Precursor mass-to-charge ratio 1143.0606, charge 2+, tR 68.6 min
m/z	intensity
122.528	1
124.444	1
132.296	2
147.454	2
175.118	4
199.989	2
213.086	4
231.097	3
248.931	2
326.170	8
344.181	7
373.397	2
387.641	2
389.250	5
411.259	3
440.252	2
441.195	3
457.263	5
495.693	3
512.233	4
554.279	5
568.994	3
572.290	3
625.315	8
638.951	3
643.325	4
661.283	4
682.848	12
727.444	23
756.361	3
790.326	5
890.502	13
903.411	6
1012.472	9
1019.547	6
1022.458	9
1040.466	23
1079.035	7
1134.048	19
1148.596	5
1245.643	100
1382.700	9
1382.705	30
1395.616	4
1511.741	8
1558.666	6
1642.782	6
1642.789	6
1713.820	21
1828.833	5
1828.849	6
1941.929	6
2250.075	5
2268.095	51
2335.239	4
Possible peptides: {"ETLIDAMEHPEEYPQLTIR": "high, 99%"}
Modified residues: none; Monoisotopic mass: 2284.1045 Da; Explained intensity: 74%; Backbone bonds with an ion: 14 of 18; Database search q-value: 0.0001; Taxon: Staphylococcus aureus; Residues the ladder does not order: E1-T2, P14-L16, T17-I18
Ion assignments:
122.528	1	?
124.444	1	?
132.296	2	?
147.454	2	?
175.118	4	y1+
199.989	2	?
213.086	4	b2-H2O+
231.097	3	b2+
248.931	2	?
326.170	8	b3-H2O+
344.181	7	b3+
373.397	2	?
387.641	2	?
389.250	5	y3+
411.259	3	?
440.252	2	internal PQLT
441.195	3	?
457.263	5	b4+
495.693	3	?
512.233	4	?
554.279	5	b5-H2O+
568.994	3	?
572.290	3	b5+
625.315	8	b6-H2O+
638.951	3	?
643.325	4	b6+
661.283	4	?
682.848	12	y11-H2O++
727.444	23	y6+
756.361	3	b7-H2O+
790.326	5	?
890.502	13	y7+
903.411	6	b8+
1012.472	9	a9+
1019.547	6	y8+
1022.458	9	b9-H2O+
1040.466	23	b9+
1079.035	7	?
1134.048	19	precursor-H2O++
1148.596	5	y9+
1245.643	100	y10+
1382.700	9	?
1382.705	30	y11+
1395.616	4	b12+
1511.741	8	y12+
1558.666	6	b13+
1642.782	6	?
1642.789	6	y13+
1713.820	21	y14+
1828.833	5	?
1828.849	6	y15+
1941.929	6	y16+
2250.075	5	?
2268.095	51	?
2335.239	4	?

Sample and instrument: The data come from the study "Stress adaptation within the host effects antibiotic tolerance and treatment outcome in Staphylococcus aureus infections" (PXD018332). The sample derives from Staphylococcus aureus. Conditions of this sample: extract: insoluble protein fraction, trypsin digest. Protein digestion was performed with trypsin. The data come from Q Exactive.